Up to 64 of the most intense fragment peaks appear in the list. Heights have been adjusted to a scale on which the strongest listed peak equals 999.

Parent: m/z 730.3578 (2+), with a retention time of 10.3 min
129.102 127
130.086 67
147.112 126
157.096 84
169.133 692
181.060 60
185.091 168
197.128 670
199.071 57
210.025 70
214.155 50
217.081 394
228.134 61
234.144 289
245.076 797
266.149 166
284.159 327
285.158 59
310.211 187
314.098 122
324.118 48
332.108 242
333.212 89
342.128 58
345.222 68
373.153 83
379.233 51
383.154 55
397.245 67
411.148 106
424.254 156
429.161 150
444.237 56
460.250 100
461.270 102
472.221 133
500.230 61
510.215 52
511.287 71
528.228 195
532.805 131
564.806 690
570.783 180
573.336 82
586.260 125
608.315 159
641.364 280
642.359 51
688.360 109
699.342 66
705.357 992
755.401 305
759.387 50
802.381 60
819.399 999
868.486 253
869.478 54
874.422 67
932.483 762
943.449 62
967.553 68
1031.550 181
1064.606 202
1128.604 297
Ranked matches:
* DESPVINPM(ox)QVSK	99%
Mass error: -1.0 ppm
Share of listed intensity explained: 83%
Bonds covered: 10 of 12
Protein: Annexin A7 (nxnA, P24639)
Protein positions: 307-319
Fragment assignments: 819.399 [y7], 705.357 [y6], 245.076 [b2], 932.483 [y8], 169.133 [PV-CO internal], 564.806 [y10(2+)], 197.128 [PV internal], 217.081 [a2], 284.159 [SPV internal], 755.401 [y7-CH4SO], 1128.604 [y10], 234.144 [y2], 868.486 [y8-CH4SO], 332.108 [b3], 1064.606 [y10-CH4SO], 528.228 [b5], 310.211 [PVI internal], 1031.550 [y9], 185.091 [SP internal], 266.149 [SPV-H2O internal], 424.254 [PVIN internal], 429.161 [b4], 472.221 [INPM(ox) internal], 532.805 [y10-CH4SO(2+)], 129.102 [y1-H2O], 147.112 [y1], 314.098 [b3-H2O], 411.148 [b4-H2O], 461.270 [y4], 333.212 [y3], 157.096 [SP-CO internal], 373.153 [PM(ox)Q internal], 967.553 [y9-CH4SO], 130.086 [y1-NH3], 397.245 [SPVI internal], 228.134 [IN internal], 500.230 [a5], 510.215 [b5-H2O]

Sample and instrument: Species listed for the study: Dictyostelium discoideum and Salmonella enterica subsp. enterica serovar Typhimurium str. 14028S. For digestion, trypsin was used. Precursors were fragmented using HCD; instrument: Q Exactive.